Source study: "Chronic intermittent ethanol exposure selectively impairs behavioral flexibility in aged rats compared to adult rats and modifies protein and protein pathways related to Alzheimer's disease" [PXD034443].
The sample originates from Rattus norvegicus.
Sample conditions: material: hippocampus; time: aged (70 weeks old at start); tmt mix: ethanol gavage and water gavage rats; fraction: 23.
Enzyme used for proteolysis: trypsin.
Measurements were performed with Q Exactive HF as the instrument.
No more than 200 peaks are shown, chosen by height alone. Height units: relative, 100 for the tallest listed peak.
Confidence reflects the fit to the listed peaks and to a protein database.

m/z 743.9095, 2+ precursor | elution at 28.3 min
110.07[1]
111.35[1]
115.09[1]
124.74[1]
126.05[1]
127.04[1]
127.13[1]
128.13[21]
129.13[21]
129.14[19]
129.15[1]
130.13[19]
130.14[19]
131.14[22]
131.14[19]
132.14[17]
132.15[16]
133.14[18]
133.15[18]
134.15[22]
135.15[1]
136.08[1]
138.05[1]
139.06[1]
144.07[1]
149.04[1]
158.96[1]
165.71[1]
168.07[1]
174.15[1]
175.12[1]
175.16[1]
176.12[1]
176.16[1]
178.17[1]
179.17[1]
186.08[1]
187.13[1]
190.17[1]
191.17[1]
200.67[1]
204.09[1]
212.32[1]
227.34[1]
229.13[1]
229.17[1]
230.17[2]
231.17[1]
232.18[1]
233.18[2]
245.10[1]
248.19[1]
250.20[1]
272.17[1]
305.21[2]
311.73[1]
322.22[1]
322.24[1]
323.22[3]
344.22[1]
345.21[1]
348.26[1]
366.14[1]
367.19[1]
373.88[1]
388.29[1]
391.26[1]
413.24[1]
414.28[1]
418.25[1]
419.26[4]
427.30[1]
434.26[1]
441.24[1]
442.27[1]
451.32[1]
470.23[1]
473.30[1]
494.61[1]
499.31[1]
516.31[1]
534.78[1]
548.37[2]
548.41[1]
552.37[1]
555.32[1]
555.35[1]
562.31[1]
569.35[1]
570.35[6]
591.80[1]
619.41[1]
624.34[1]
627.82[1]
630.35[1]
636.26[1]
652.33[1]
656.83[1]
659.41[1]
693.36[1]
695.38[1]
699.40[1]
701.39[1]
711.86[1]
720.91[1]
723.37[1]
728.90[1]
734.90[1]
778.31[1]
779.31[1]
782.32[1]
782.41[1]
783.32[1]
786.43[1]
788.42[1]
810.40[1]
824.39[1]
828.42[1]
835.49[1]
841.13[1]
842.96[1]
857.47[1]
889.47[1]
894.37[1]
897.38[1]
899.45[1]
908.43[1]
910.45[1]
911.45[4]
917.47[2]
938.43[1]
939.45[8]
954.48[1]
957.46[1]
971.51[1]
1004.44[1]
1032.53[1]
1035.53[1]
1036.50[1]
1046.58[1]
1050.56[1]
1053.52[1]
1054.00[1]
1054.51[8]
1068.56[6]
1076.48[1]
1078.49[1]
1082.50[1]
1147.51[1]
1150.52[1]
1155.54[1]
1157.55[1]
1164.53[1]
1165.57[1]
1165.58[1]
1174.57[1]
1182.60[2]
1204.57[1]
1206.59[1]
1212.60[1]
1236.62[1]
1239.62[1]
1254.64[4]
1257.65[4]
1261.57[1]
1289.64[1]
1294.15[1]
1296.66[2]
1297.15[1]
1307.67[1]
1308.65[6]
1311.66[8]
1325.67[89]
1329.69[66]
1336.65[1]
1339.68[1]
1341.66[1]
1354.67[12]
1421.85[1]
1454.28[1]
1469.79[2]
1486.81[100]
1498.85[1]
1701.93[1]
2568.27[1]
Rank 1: [+304.2071]-NPNASEPK[+304.2071] and a sodium ion in place of a proton (+21.982 Da), position not fixed by the fragments (25%); something unlisted (75%)
Measured neutral mass: 1485.804 Da
Ions assigned: 1486.81 p | 134.15 reporter ion | 131.14 reporter ion | 128.13 reporter ion | 129.13 reporter ion | 131.14 reporter ion | 129.14 reporter ion | 130.13 reporter ion | 130.14 reporter ion | 133.15 reporter ion | 133.14 reporter ion | 132.14 reporter ion | 132.15 reporter ion | 939.45 b6 | 1068.56 y7 | 911.45 a6 | 419.26 b1 | 548.37 y2 | 305.21 tag ion | 734.90 p-H2O++ | 391.26 a1 | 451.32 y1 | 954.48 y6-NH3 | 857.47 y5 | 1036.50 b7 | 786.43 y4 | 534.78 y7++ | 699.40 y3 | 788.42 b5 | 701.39 b4 | 630.35 b3 | 971.51 y6 | 127.13 reporter ion | 1050.56 y7-H2O | 135.15 reporter ion | 516.31 b2